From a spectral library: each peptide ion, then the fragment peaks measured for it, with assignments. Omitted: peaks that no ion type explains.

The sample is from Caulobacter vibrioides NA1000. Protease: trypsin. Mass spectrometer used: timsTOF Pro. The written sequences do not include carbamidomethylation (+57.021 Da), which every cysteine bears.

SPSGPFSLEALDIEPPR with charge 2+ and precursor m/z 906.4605
272.123 <0.015> "b3"
272.172 <0.012> "y2"
369.225 <0.078> "y3"
573.265 <0.042> "b6"
611.363 <0.012> "y5"
642.280 <0.015> "b7-H2O"
660.296 <0.033> "b7"
733.880 <0.015> "y13-NH3^2"
742.387 <0.028> "y13^2"
773.375 <0.025> "b8"
839.468 <0.017> "y7"
902.441 <0.019> "b9"
910.492 <0.022> "y8"
1039.558 <0.022> "y9"
1239.644 <0.023> "y11"
1811.915 <1.000> "precursor"
Conf.: 99%